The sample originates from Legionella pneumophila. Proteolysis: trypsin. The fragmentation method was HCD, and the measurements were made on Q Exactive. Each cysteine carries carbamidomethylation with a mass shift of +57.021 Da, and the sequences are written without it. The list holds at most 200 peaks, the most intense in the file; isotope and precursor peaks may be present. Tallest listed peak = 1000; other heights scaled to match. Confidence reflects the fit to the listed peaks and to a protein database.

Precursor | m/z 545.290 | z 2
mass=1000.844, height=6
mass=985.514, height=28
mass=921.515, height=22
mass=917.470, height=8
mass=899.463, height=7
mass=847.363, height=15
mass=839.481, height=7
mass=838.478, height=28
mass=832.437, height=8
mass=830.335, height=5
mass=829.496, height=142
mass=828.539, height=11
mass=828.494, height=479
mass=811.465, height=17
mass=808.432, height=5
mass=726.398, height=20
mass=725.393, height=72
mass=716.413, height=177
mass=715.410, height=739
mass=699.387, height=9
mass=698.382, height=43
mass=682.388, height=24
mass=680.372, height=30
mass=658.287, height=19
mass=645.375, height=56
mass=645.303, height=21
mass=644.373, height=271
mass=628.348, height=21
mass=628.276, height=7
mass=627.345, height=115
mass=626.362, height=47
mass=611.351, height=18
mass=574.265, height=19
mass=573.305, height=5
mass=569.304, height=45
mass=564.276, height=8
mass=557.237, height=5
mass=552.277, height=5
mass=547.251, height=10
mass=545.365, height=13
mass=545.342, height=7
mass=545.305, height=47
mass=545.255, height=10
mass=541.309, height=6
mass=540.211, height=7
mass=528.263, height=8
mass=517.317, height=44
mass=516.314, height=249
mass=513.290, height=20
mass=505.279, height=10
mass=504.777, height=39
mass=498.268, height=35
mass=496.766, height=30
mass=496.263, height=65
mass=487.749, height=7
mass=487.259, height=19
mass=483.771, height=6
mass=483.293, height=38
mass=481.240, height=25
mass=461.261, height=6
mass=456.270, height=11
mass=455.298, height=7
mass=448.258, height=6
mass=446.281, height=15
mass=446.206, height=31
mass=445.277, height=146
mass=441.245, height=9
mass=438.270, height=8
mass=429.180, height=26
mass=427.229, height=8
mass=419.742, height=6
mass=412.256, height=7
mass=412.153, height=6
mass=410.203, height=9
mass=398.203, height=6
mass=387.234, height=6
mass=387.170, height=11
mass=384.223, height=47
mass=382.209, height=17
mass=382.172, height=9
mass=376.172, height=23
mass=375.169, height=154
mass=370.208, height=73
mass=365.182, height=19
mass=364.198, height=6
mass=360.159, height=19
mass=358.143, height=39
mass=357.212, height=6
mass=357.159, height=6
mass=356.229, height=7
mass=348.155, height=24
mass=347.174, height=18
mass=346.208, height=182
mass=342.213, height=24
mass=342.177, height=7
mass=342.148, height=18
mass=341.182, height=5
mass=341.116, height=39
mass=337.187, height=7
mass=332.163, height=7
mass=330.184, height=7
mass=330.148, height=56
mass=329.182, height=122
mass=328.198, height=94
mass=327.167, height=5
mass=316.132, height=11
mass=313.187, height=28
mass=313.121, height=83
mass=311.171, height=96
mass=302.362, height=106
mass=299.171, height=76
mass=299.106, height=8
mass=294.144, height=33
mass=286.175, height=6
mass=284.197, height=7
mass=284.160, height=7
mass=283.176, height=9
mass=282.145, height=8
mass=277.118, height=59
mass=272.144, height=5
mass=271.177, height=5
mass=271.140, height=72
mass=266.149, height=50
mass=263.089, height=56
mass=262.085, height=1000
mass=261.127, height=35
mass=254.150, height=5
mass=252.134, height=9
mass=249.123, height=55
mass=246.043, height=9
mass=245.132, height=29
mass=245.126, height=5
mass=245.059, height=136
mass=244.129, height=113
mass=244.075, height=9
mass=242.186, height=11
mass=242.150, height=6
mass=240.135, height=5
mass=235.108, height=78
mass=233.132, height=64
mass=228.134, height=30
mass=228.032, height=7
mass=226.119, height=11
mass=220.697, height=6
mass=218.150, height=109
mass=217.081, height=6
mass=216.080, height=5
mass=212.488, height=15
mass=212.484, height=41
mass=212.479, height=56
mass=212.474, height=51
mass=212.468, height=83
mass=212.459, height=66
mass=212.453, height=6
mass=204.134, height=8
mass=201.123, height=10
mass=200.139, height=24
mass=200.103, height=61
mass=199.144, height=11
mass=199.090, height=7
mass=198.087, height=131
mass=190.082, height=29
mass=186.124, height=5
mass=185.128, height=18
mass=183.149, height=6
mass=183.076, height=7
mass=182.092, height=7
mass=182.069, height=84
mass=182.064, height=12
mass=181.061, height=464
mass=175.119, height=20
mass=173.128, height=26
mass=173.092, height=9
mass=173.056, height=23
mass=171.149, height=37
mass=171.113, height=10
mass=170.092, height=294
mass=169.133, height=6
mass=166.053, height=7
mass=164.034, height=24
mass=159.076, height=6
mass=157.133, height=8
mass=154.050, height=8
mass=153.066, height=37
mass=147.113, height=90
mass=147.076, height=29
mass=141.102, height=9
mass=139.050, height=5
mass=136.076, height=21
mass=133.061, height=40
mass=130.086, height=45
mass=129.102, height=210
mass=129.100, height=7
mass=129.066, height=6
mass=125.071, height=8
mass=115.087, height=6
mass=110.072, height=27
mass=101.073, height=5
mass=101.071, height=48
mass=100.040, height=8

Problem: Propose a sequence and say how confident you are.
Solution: NM(+15.99)IAQAVQAK
Reliability: firm
Alternatives: n/a

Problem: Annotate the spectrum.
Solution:
101.07	immonium Q
129.10	y1-H2O
130.09	y1-NH3
147.11	y1
157.13	internal IA-CO
171.11	internal AV
185.13	internal IA
198.09	b2-CH4SO
199.09	b2-CH4SO isotope
200.10	internal AQ
200.14	y2-H2O
201.12	y2-NH3
218.15	y2
228.13	internal VQ
233.13	internal M(+15.99)I-CO
244.08	b2-H2O
245.06	b2-NH3
261.13	internal M(+15.99)I
262.09	b2
263.09	b2 isotope
271.14	internal AQA
272.14	internal AQA isotope
299.17	internal QAV
311.17	b3-CH4SO
313.19	internal IAQ
328.20	y3-H2O
329.18	y3-NH3
330.18	y3-NH3 isotope
332.16	internal M(+15.99)IA
346.21	y3
347.17	a3
357.16	b3-H2O
358.14	b3-NH3
370.21	internal AQAV
375.17	b3
376.17	b3 isotope
382.21	b4-CH4SO
384.22	internal IAQA
427.23	internal QAVQ
429.18	b4-NH3
445.28	y4
446.21	b4
446.28	y4 isotope
513.29	prec-CH4SO²⁺
516.31	y5
517.32	y5 isotope
557.24	b5-NH3
574.27	b5
627.35	y6-NH3
628.28	b6-NH3
628.35	y6-NH3 isotope
644.37	y6
645.30	b6
645.38	y6 isotope
680.37	b7-CH4SO
698.38	y7-NH3
699.39	y7-NH3 isotope
715.41	y7
716.41	y7 isotope
808.43	b8-CH4SO
811.47	y8-NH3
828.49	y8
829.50	y8 isotope

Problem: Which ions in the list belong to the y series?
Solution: y1, y2, y3, y4, y5, y6, y7 and y8.